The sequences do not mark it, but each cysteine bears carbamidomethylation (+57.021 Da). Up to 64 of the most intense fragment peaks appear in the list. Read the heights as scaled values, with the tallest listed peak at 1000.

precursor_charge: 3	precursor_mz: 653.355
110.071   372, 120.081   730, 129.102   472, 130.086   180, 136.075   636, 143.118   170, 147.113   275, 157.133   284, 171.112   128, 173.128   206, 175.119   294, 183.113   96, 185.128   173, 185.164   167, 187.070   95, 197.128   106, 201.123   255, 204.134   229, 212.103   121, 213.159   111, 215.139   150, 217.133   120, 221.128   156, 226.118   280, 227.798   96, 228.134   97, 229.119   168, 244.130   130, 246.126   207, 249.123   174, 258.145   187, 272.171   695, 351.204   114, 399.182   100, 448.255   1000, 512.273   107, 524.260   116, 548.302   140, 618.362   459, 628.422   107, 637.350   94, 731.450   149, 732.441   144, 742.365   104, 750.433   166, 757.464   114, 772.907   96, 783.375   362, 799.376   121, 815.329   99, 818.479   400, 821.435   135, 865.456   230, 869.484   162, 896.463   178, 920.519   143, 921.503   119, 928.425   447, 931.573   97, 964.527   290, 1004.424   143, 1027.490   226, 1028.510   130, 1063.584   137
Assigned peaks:
* 147.113 = y1 +K
* 204.134 = y2 +G
* 351.204 = y3 +F
* 448.255 = y4 +P
* 618.362 = y6 +GL
* 731.450 = y7 +L
* 818.479 = y8 +S
* 931.573 = y9 +I
* 512.273 = b5
* 742.365 = b7 +TE
* 799.376 = b8 +G
* 928.425 = b9 +E
* 1027.490 = b10 +V
* 129.102 = y1-H2O
* 130.086 = y1-NH3
* 865.456 = y17-H2O(2+)
* 258.145 = int(SLG)
* 120.081 = immonium F
Likeliest peptide: LPSDVTEGEVISLGLPFGK 95%
Mods: none; Calculated monoisotopic mass: 1957.0408 Da; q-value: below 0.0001; Taxon: Mus musculus; Precursor neutral mass: 1957.043 Da; Residues the ladder does not order: L1-V5, T6-E7, G14-L15

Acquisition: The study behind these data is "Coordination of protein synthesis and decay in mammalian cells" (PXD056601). The specimen is from Mus musculus. Protease for the digest: trypsin. How were the spectra acquired? On Orbitrap Exploris 480, using HCD.